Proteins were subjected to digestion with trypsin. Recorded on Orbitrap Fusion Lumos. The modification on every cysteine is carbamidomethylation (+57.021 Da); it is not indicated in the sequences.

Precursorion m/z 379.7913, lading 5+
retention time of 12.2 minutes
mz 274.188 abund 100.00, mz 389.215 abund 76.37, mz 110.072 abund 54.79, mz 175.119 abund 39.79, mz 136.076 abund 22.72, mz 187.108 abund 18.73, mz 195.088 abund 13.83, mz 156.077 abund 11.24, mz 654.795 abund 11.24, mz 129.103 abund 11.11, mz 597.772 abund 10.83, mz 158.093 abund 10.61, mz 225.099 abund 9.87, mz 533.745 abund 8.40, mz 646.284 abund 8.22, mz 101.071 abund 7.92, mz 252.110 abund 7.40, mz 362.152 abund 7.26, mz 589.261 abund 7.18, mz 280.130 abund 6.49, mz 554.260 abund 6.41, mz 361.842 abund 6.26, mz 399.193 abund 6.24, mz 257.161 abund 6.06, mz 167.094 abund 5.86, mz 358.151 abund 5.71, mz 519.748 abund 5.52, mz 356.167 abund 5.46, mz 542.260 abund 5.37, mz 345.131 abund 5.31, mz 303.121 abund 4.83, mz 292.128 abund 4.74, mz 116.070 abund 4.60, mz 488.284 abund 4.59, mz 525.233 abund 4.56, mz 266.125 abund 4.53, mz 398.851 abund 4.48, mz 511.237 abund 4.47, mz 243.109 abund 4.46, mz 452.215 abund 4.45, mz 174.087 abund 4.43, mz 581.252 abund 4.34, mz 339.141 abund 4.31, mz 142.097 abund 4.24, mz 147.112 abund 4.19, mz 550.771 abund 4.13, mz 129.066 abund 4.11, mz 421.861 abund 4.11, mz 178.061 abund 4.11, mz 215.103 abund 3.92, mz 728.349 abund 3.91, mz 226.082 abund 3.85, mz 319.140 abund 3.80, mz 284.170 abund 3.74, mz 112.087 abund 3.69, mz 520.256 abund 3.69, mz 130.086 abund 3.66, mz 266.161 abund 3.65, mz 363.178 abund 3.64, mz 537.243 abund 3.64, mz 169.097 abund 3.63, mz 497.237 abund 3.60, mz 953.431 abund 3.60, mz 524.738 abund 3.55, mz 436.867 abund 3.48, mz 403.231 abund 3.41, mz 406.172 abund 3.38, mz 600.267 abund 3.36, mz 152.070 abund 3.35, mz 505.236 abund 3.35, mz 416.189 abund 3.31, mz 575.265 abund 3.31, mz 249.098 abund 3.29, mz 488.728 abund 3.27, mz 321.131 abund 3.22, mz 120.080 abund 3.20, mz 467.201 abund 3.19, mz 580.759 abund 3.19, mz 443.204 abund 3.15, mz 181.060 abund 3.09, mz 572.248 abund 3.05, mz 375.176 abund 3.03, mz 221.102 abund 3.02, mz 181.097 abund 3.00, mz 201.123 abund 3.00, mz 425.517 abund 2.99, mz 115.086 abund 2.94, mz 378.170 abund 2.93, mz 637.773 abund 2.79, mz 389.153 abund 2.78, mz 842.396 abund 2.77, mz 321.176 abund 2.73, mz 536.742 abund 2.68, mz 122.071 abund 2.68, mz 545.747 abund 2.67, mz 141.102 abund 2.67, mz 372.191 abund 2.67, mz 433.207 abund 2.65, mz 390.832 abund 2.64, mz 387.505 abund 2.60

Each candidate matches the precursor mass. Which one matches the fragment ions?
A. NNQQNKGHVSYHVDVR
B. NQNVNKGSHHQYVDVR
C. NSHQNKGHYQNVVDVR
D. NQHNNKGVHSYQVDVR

NSHQNKGHYQNVVDVR, candidate C.

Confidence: 99%
Interpreted peaks:
101.07,immonium Q
110.07,immonium H
112.09,immonium R-NH3
136.08,immonium Y
158.09,y1-NH3
167.09,GH-CO internal
174.09,a2
175.12,y1
187.11,VD-CO internal
195.09,GH internal
215.10,VD internal
225.10,b4-H2O(2+)
243.11,QN internal
257.16,y2-NH3
266.13,HQ internal
274.19,y2
292.13,YQ internal
321.13,b3-H2O
339.14,b3
356.17,b9(3+)
358.15,GHY internal
372.19,y3-NH3
389.22,y3
398.85,b10(3+)
406.17,YQN internal
436.87,b11(3+)
443.20,b8-H2O(2+)
452.22,b8(2+)
467.20,b4
488.28,y4
524.74,b9-H2O(2+)
525.23,b9-NH3(2+)
533.75,b9(2+)
589.26,b10-NH3(2+)
597.77,b10(2+)
646.28,b11-NH3(2+)
654.80,b11(2+)